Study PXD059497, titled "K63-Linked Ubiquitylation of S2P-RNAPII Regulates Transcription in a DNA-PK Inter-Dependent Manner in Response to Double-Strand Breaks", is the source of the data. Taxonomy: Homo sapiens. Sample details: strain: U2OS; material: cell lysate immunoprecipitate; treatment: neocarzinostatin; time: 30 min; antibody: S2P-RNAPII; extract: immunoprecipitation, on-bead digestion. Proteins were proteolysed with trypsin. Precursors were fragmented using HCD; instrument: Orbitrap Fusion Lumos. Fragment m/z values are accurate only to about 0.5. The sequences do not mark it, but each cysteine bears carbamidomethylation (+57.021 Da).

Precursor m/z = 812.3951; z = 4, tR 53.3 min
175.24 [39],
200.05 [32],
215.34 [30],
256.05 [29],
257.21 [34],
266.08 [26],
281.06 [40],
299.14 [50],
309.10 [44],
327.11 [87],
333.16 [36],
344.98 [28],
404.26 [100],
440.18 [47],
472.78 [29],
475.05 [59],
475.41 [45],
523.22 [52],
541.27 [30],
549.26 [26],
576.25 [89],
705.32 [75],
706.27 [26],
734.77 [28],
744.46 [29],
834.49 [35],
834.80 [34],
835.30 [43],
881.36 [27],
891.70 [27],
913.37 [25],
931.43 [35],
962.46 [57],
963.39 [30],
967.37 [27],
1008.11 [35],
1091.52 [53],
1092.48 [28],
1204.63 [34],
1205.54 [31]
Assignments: 175.24 [y1 +R], 333.16 [y3 +AS], 404.26 [y4 +A], 475.05 [y5 +A], 576.25 [y6 +T], 705.32 [y7 +E], 834.49 [y8 +E], 962.46 [y9 +Q], 1091.52 [y10 +E], 1204.63 [y11 +L], 472.78 [b10²⁺], 256.05 [b3-H2O], 541.27 [b6-H2O], 344.98 [b4 or b7²⁺], 706.27 [y7 isotope], 963.39 [y9 isotope], 1092.48 [y10 isotope], 1205.54 [y11 isotope]
Top hit: EGSALTEGAKEEGGEEVAKAVLEQEETAAASR [90%]
PTMs: none; Chemical formula: C133H220N38O56; Calculated monoisotopic mass: 3245.5535 Da; Precursor mass error: -0.7 ppm; Share of listed intensity explained: 50%; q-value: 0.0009; Protein's organism: Homo sapiens